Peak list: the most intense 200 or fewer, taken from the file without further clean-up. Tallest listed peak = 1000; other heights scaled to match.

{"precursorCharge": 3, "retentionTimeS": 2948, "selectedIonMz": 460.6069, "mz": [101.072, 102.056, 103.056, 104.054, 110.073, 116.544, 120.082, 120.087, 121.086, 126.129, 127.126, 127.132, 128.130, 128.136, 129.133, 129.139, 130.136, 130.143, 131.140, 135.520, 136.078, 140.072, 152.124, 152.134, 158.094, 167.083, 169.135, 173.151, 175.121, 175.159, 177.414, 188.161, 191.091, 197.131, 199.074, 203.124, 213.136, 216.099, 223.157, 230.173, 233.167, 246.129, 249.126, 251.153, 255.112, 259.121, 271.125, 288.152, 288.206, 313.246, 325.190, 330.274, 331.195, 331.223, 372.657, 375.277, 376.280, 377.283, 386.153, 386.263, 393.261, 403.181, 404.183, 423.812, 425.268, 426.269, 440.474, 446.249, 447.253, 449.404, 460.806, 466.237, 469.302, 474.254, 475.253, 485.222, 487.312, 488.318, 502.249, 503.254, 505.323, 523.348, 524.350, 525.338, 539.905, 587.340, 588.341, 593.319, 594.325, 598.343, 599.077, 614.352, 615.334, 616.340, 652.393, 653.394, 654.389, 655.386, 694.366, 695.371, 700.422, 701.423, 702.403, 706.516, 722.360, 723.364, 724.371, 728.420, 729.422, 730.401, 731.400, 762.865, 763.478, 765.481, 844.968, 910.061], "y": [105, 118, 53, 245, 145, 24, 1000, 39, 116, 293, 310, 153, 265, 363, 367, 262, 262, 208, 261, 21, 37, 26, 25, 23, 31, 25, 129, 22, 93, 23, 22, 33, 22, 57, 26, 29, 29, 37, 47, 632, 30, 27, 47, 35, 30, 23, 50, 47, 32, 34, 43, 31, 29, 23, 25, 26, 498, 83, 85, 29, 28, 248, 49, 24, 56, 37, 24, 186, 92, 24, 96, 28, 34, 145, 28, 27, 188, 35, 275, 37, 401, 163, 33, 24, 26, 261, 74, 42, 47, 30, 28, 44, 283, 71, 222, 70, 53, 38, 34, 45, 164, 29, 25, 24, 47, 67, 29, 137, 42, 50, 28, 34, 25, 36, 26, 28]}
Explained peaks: y1 (376.28); y2 (505.32); y3 (652.39); y4 (765.48); b2 (288.15); b3 (403.18); b4 (502.25); b5 (615.33); b6 (728.42); y2-H2O (487.31); b2-NH3 (271.13); b3-NH3 (386.15); b4-NH3 (485.22); a4 (474.25); a5 (587.34); a6 (700.42); E immonium (102.06); M immonium (104.05); F immonium (120.08); tag ion (230.17); reporter ion (126.13); reporter ion (127.13); reporter ion (127.13); reporter ion (128.13); reporter ion (128.14); reporter ion (129.13); reporter ion (129.14); reporter ion (130.14); reporter ion (130.14); reporter ion (131.14); F immonium iso1 (121.09); y1 iso1 (377.28); b3 iso1 (404.18); a4 iso1 (475.25); y2-H2O iso1 (488.32); b4 iso1 (503.25); a5 iso1 (588.34); b5 iso1 (616.34); y3 iso1 (653.39); a6 iso1 (701.42); b6 iso1 (729.42)
Rank 1: MRDVILFEK(tmt)
Certainty: 99%
Elemental formula: C60[13C]4H107N14[15N]O16S
Calculated mass: 1378.7845 Da
Error: +10.4 ppm
Matched intensity: 72%
Bond coverage: 7 of 8
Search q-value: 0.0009
Source protein: Plasminogen (Plg, P20918)
Location: 88-96

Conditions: Sample details: organism: Mus musculus; material: skin; treatment: vehicle (propylene glycol, ethanol, water); time: 1 week; fraction: 4. Proteins were cut into peptides with trypsin. Setup: Q Exactive, HCD.